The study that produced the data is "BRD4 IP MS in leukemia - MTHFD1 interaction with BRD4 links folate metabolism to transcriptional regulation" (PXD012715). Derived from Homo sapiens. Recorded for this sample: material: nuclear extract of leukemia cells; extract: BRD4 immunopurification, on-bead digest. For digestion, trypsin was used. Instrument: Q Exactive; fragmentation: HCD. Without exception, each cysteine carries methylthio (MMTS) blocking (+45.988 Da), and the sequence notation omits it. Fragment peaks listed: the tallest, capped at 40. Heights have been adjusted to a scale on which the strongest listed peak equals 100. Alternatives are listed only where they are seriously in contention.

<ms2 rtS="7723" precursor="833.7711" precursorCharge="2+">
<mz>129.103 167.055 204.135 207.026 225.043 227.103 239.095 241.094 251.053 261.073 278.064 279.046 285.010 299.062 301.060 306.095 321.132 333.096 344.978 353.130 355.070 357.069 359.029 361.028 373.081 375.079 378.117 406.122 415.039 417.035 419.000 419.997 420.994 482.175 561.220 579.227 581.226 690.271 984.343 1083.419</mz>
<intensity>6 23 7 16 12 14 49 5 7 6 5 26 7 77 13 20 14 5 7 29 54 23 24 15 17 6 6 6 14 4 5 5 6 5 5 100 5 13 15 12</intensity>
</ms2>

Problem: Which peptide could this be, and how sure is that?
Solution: CGVCEVCQQPECGK (confident)

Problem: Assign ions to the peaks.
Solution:
579.227,y5
353.130,y3
306.095,b3
207.026,b2
984.343,y8
1083.419,y9
204.135,y2
378.117,int. VCE
129.103,y1-H2O
406.122,int. CQQ
482.175,y4
561.220,y5-H2O

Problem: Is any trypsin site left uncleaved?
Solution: No missed sites.